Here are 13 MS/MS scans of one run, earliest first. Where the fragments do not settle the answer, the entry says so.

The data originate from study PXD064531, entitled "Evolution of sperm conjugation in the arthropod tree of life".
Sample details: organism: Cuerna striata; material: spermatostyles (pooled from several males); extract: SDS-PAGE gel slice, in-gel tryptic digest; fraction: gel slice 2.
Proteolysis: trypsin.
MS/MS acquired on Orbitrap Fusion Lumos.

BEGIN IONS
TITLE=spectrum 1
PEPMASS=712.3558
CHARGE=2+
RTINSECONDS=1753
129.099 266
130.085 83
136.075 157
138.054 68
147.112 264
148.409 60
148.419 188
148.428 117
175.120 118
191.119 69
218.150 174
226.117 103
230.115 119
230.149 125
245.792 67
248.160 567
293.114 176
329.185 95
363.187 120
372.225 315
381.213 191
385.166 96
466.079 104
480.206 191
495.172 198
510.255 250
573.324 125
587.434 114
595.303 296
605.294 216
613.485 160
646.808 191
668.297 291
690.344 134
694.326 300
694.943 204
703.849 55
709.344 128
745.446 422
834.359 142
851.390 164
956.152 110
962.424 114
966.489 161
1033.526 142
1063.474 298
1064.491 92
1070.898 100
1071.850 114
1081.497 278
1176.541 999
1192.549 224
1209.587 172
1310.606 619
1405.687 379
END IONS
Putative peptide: LTQDENKPIDTK with a sodium ion in place of a proton (+21.982 Da); the site is not settled - 90%
Ions assigned: y1 147.11; y2 248.16; y3 363.19; y5 573.32; y8 966.49; y9 1081.50; y10 1209.59; y10²⁺ 605.29; y11 1310.61; b7 851.39; b10 1176.54; y1-NH3 130.09; y2-H2O 230.15; y9-NH3 1064.49; y10-NH3 1192.55; y11-H2O²⁺ 646.81; b7-NH3 834.36; precursor-NH3²⁺ 703.85; internal TQ 230.12

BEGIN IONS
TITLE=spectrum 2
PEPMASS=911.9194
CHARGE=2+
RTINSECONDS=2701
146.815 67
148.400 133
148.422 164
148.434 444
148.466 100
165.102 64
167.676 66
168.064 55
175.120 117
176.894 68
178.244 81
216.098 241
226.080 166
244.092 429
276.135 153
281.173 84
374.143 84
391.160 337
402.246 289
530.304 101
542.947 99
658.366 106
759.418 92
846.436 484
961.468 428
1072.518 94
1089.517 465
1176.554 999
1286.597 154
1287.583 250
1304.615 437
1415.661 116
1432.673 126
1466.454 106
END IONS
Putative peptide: NEFQQSQDSTQQGGLR - 75%
Ions assigned: y1 175.12; y4 402.25; y5 530.30; y6 658.37; y8 846.44; y9 961.47; y10 1089.52; y11 1176.55; y12 1304.62; y13 1432.67; b2 244.09; b3 391.16; y12-H2O 1286.60; y12-NH3 1287.58; y13-NH3 1415.66; b2-H2O 226.08; a2 216.10; internal FQ 276.14

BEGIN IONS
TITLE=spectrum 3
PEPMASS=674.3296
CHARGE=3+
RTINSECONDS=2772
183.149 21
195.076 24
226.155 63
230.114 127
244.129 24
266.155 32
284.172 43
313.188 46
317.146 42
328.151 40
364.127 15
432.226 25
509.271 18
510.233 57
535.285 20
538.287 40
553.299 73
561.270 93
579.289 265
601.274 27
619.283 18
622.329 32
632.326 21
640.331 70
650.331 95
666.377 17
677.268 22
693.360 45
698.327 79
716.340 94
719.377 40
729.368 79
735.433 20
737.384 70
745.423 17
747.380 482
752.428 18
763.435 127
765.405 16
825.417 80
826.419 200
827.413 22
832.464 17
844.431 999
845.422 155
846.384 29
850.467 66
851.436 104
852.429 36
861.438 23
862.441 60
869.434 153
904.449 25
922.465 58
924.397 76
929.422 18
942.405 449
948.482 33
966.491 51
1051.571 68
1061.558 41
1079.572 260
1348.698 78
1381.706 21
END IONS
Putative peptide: TQSPKPETPLPPAPS[Phospho]EHK - 90%
Mods: phosphorylation on S15
Ions assigned: y2 284.17; y5 677.27; y8 942.41; b2 230.11; b3 317.15; b8 869.43; b9 966.49; b10 1079.57; y5-H3PO4 579.29; y6-H3PO4 650.33; y7-H3PO4 747.38; y8-H3PO4 844.43; y8-H2O 924.40; y13-H3PO4 1381.71; b8-H2O 851.44; b9-H2O 948.48; b10-H2O 1061.56; b17-NH3²⁺ 929.42; internal PK 226.16; internal SPK 313.19; internal PET 328.15; internal PETPL 538.29; internal PKPET 553.30

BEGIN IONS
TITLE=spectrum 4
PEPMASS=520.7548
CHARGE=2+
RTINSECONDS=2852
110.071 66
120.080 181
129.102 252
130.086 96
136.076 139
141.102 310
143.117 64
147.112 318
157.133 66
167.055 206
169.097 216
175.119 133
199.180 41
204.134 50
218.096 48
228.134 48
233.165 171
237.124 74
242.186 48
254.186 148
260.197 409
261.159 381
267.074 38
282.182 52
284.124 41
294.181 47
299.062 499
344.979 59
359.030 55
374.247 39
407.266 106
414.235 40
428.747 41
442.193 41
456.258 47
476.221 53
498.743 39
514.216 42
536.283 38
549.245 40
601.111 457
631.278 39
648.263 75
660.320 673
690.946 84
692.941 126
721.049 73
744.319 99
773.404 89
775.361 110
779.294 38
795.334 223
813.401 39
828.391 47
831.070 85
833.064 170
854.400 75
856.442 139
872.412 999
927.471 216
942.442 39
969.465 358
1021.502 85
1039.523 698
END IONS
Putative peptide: APPTYGDLGK + a sodium ion in place of a proton (+21.982 Da) (site open) - 90%
Ions assigned: y1 147.11; y2 204.13; y7 775.36; y8 872.41; y9 969.47; b2 169.10; y1-H2O 129.10; y1-NH3 130.09; y8-H2O 854.40; a2 141.10; imm Y 136.08

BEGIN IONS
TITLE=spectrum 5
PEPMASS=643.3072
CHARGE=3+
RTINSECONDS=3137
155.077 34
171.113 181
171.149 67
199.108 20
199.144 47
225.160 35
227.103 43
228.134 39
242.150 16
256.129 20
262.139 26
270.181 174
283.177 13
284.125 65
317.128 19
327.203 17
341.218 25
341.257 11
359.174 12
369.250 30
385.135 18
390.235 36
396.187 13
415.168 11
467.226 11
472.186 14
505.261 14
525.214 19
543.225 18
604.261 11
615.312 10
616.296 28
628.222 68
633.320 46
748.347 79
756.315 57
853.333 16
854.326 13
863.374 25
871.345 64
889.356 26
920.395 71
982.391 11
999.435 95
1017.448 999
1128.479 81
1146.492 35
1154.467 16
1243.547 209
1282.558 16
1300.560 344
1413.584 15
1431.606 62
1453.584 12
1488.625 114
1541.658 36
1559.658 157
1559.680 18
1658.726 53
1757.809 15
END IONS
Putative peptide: AVAVAGMGPEPGDD[Methyl]QEKDK - 10%; else AVAVAGMGPEPGD[Methyl]DQEKDK - 10%; else AVAVAGMGPEPGDDQE[Methyl]KDK - 10%; else AVAVAGMGPE[Methyl]PGDDQEKDK - 10%
Ions assigned for the leading candidate: y2 262.14; y3 390.24; y17 1757.81; b2 171.11; b3 242.15; b4 341.22

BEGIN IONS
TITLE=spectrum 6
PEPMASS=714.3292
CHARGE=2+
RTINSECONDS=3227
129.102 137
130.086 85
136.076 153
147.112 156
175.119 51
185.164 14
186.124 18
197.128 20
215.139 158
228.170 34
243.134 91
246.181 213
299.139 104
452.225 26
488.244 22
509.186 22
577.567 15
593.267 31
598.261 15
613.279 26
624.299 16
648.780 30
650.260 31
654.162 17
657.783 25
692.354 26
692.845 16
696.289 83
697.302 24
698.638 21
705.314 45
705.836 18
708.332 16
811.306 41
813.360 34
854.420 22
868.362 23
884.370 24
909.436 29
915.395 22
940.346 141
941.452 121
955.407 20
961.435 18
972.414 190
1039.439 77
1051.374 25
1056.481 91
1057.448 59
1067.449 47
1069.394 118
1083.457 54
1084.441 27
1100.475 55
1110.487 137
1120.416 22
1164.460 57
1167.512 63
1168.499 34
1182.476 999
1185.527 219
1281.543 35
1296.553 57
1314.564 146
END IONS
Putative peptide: LEEDSQLTEDVK + a sodium ion in place of a proton (+21.982 Da) (site open) - 90%
Ions assigned: y1 147.11; y2 246.18; y5 613.28; y7 854.42; y8 941.45; y9 1056.48; y10 1185.53; y10²⁺ 593.27; y11 1314.56; y11²⁺ 657.78; b2 243.13; b9 1067.45; b10 1182.48; b11 1281.54; y1-H2O 129.10; y1-NH3 130.09; y2-H2O 228.17; y10-H2O 1167.51; y10-NH3 1168.50; y11-H2O 1296.55; y11-H2O²⁺ 648.78; b10-H2O 1164.46; a2 215.14

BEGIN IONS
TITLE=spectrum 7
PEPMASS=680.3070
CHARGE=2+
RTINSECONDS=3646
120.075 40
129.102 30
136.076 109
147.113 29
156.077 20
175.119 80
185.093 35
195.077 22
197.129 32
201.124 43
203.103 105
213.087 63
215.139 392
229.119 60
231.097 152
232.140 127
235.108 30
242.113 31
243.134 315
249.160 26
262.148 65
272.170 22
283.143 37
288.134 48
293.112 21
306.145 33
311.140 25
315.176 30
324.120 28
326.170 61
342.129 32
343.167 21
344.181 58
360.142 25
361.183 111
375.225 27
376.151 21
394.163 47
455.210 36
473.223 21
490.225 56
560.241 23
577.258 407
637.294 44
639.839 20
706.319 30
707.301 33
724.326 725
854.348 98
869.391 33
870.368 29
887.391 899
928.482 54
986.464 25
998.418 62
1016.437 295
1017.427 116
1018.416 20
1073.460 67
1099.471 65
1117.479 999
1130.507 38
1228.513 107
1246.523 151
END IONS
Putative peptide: VELYGC[Carbamidomethyl]PYDSR picked at isotope +1 - 55%
Ions assigned: y1 175.12; y2 262.15; y5 637.29; y7 854.35; y8 1017.43; y9 1130.51; b2 229.12; a2 201.12; imm Y 136.08

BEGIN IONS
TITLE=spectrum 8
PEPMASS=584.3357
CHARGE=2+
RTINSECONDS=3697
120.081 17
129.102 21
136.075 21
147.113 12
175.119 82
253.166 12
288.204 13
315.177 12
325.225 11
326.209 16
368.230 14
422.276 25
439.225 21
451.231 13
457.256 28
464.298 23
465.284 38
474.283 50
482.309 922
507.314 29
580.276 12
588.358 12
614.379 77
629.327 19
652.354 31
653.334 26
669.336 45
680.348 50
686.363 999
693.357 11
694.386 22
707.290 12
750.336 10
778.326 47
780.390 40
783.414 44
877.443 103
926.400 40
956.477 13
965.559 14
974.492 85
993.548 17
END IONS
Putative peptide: FGIRPDPPLR - 99%
Mods: none | Termini: one end was not made by the enzyme
Ions assigned: y1 175.12; y2 288.20; y4 482.31; y6 694.39; b4 474.28; b6 686.36; b7 783.41; b9 993.55; y3-NH3 368.23; y4-H2O 464.30; y4-NH3 465.28; b4-NH3 457.26; b6-NH3 669.34; a9 965.56; imm F 120.08

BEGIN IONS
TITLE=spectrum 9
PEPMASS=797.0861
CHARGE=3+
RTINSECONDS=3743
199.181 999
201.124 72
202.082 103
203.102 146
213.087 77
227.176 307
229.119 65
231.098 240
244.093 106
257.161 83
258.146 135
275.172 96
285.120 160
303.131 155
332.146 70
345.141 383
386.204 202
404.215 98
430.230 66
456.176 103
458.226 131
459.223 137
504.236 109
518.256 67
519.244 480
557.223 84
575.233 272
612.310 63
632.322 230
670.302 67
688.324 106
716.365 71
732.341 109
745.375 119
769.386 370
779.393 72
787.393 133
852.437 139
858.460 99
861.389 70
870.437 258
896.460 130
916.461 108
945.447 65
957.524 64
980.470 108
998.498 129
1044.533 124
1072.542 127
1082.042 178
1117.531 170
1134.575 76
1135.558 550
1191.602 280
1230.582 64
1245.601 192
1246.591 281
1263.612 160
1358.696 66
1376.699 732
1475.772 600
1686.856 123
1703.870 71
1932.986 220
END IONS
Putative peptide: IITETQDIVLQHQTHIN[Deamidated]EQK - 99%
Mods: deamidation on N17
Ions assigned: y2 275.17; y3 404.22; y4 519.24; y5 632.32; y6 769.39; y7 870.44; y8 998.50; y9 1135.56; y10 1263.61; y11 1376.70; y12 1475.77; y14 1703.87; y14²⁺ 852.44; y15²⁺ 916.46; y16 1932.99; y18²⁺ 1082.04; b2 227.18; y2-H2O 257.16; y2-NH3 258.15; y3-H2O 386.20; y8-H2O 980.47; y9-H2O 1117.53; y10-H2O 1245.60; y10-NH3 1246.59; y11-H2O 1358.70; y14-NH3 1686.86; a2 199.18; internal DI-CO 201.12; internal TE-CO 203.10; internal TE-H2O 213.09; internal DI 229.12; internal TE 231.10; internal QD 244.09; internal TET 332.15; internal TQD 345.14; internal TQDI 458.23; internal HQTH 504.24

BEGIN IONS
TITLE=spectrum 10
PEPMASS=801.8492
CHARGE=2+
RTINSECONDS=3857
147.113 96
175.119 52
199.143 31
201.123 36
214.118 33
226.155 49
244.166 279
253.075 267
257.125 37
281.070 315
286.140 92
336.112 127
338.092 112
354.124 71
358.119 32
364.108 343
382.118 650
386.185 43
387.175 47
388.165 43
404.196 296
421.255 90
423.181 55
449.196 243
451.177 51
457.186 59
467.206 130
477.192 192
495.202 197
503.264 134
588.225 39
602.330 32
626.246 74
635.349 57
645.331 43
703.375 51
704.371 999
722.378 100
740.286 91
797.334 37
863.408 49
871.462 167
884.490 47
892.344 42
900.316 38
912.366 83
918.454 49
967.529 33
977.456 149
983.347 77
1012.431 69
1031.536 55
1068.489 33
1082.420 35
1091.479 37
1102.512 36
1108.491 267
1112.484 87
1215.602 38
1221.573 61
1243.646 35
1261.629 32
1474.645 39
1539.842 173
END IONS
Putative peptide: C[Pyro-carbamidomethyl]HTIMNC[Carbamidomethyl]TVVC[Carbamidomethyl]PK - 75%
Ions assigned: y1 147.11; y2 244.17; y3 404.20; y4 503.26; y5 602.33; y6 703.38; y7 863.41; y8 977.46; y9 1108.49; y10 1221.57; b2 281.07; b3 382.12; b4 495.20; b5 626.25; b6 740.29; b7 900.32; y2-H2O 226.16; y3-H2O 386.19; b3-H2O 364.11; b4-H2O 477.19; b8-H2O 983.35; b9-H2O 1082.42; a2 253.08; a3 354.12; a4 467.21; internal VV 199.14; internal TV 201.12

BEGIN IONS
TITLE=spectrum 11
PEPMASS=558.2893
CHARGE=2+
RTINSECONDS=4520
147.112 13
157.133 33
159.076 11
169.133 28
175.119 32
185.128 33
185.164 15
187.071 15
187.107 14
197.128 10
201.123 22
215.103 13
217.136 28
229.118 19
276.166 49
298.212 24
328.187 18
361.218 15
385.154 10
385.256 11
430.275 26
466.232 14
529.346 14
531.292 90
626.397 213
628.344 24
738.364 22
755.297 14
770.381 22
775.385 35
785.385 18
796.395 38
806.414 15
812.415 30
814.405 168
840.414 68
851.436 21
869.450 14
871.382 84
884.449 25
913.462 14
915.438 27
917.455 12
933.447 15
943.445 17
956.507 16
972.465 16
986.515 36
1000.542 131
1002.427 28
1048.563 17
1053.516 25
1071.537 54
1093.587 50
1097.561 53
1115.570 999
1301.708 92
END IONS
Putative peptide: DVVVYLETR with a sodium ion in place of a proton (+21.982 Da); the site is not settled - 30%
Ions assigned: y1 175.12; y2 276.17; y8 1000.54; b2 215.10; b7 840.41; y6-NH3 785.39; y7-NH3 884.45; a2 187.11; a7 812.42; precursor 1115.57

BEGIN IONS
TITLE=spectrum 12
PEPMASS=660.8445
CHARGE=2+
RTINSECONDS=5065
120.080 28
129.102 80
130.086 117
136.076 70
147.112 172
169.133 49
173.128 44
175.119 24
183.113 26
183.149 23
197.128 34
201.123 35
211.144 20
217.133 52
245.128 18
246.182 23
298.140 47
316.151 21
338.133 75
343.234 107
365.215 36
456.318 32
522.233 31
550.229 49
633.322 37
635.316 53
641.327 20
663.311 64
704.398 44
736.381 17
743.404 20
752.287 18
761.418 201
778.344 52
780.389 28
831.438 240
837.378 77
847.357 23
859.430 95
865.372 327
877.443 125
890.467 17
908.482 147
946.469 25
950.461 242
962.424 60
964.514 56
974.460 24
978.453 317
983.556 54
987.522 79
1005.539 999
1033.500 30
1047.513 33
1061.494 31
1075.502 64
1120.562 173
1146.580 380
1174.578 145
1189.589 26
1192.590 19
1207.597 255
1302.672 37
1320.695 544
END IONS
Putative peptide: LSDPFGPELPVK + a sodium ion in place of a proton (+21.982 Da) (site open) - 90%
Ions assigned: y1 147.11; y2 246.18; y3 343.23; y4 456.32; y6 704.40; y7 761.42; y8 908.48; y9 1005.54; y10 1120.56; y11 1207.60; b2 201.12; b3 316.15; b8 865.37; b9 978.45; b10 1075.50; b11 1174.58; y1-H2O 129.10; y1-NH3 130.09; y7-H2O 743.40; y8-H2O 890.47; y9-H2O 987.52; y11-H2O 1189.59; b2-H2O 183.11; b3-H2O 298.14; b8-H2O 847.36; a2 173.13; a8 837.38; a9 950.46; a10 1047.51; a11 1146.58; internal PV-CO 169.13; internal LP-CO 183.15; internal PV 197.13; internal LP 211.14; internal PF-CO 217.13; internal PF 245.13; internal PFGPE[Cation:Na] 550.23; internal PFGPE[Cation:Na]L 663.31; imm F 120.08

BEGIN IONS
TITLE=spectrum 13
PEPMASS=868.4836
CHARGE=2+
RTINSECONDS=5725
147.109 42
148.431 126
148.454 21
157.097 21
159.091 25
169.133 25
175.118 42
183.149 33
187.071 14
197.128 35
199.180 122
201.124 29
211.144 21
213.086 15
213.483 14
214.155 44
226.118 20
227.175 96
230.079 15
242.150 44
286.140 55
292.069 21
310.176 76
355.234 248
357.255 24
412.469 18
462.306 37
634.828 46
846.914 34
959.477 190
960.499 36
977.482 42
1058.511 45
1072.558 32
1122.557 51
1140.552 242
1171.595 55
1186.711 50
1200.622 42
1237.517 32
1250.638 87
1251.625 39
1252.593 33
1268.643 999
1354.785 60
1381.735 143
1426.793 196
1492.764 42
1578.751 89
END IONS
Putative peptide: LLQIPITQVVSPDYK with a sodium ion in place of a proton (+21.982 Da) (unlocalised) - 40%
Ions assigned: y2 310.18; y9 1058.51; y10 1171.60; y11 1268.64; y11²⁺ 634.83; y12 1381.74; b2 227.18; b3 355.23; b13 1426.79; y11-H2O 1250.64; y11-NH3 1251.63; y13-NH3 1492.76; a2 199.18; internal IP-CO 183.15; internal IP 211.14; internal LQ-CO 214.16; internal LQ 242.15